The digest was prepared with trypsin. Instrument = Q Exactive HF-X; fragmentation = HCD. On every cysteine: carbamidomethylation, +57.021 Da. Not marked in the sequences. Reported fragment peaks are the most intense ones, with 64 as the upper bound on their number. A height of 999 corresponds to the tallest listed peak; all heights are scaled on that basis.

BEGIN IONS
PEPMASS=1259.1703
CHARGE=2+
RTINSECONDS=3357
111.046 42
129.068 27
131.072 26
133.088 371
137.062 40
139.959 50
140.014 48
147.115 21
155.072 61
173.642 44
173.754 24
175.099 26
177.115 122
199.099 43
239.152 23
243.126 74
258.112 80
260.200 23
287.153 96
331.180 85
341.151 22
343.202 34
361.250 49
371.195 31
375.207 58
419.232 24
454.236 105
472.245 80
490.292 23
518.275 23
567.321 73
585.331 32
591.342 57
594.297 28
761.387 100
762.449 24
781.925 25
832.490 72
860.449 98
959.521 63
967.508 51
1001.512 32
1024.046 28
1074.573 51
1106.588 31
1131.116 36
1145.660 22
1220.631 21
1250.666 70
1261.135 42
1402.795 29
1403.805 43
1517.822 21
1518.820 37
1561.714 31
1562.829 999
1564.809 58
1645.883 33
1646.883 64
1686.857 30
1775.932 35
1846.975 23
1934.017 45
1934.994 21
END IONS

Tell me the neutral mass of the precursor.
2516.326 Da, i.e. (m/z − 1.00728) × 2.

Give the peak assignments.
m/z 147.115: y1 +K
m/z 260.200: y2 +L
m/z 361.250: y3 +T
m/z 490.292: y4 +E
m/z 591.342: y5 +T
m/z 832.490: y8 +AGL
m/z 1145.660: y11 +EAI
m/z 1402.795: y13 +EK
m/z 1517.822: y14 +D
m/z 1645.883: y16 +GA
m/z 129.068: b2 +GA
m/z 258.112: b3 +E
m/z 371.195: b4 +I
m/z 472.245: b5 +T
m/z 585.331: b6 +I
m/z 454.236: b5-H2O
m/z 567.321: b6-H2O
m/z 343.202: a4
m/z 1250.666: prec-NH3++
m/z 1403.805: y13 isotope
m/z 1518.820: y14 isotope
m/z 1646.883: y16 isotope

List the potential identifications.
GAEITISAEGADEKEAIAGLTETLK
Estimated probability: 99%

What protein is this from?
Phosphocarrier protein HPr (ptsH, A0A1D2KKG1, Brochothrix thermosphacta), residues 58 to 82.

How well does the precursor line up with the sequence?
Compared with the calculated m/z (1259.1501), the error amounts to +16.0 ppm.

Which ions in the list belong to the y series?
y1, y2, y3, y4, y5, y8, y11, y13, y14 and y16.